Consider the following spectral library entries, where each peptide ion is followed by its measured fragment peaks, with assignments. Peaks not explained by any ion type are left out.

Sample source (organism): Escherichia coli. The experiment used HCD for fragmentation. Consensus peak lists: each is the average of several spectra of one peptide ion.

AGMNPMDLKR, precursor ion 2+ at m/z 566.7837
104.053	54	imm M
161.074	5	int. GM-CO
175.119	27	y1
189.069	5	int. GM
246.091	15	int. MN
260.106	10	b3
303.112	7	int. GMN
344.127	5	int. PMD
374.149	6	b4
380.212	27	y6 2+
416.298	14	y3
428.721	7	y7-NH3 2+
437.234	10	y7 2+
531.325	11	y4
662.365	11	y5
742.393	4	y6-NH3
759.417	100	y6
856.434	11	y7-NH3
873.460	23	y7
Confidence: secure

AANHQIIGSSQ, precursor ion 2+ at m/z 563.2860
130.050	62	y1-NH3
147.077	100	y1
171.113	6	int. IG
216.098	25	y2-H2O
217.082	27	y2-NH3
234.109	70	y2
252.109	6	int. NH
266.125	7	int. HQ
321.141	6	y3
360.152	11	y4-H2O
366.188	16	a4
378.163	6	y4
394.183	19	b4
491.246	7	y5
505.216	9	b5-NH3
522.242	76	b5
607.332	15	a6
618.301	12	b6-NH3
635.326	79	b6
720.417	6	a7
731.385	6	b7-NH3
748.411	32	b7
805.432	14	b8
874.454	10	b9-H2O
892.469	6	b9
Confidence: secure

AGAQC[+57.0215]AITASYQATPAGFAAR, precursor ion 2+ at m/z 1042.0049
175.119	9	y1
232.075	7	int. C[+57.0215]A
257.124	5	int. GAQ
289.096	5	int. QC[+57.0215]
317.194	8	y3
328.161	13	b4
345.154	6	int. C[+57.0215]AI
431.171	7	int. AQC[+57.0215]A
471.166	13	b5-NH3
488.192	12	b5
521.284	7	y5
542.203	6	b6-NH3
559.229	23	b6
644.319	7	a7
672.315	16	b7
689.373	68	y7
755.349	6	b8-H2O
773.362	7	b8
790.421	23	y8
826.387	7	b9-H2O
844.397	7	b9
861.458	26	y9
989.517	27	y10
1152.580	29	y11
1239.609	63	y12
1310.649	46	y13
1411.697	100	y14
1524.781	33	y15
1595.819	21	y16
1755.850	14	y17
Confidence: secure

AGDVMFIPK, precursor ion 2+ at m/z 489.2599
101.071	14	a2
120.081	71	imm F
129.066	28	b2
129.102	20	y1-H2O
130.086	9	y1-NH3
147.113	24	y1
226.154	12	y2-H2O
244.092	42	b3
244.165	100	y2
346.142	9	int. DVM
357.249	10	y3
378.184	8	int. VMF
493.211	8	int. DVMF
504.319	9	y4
635.358	25	y5
734.425	9	y6
849.454	7	y7
906.474	11	y8
Confidence: secure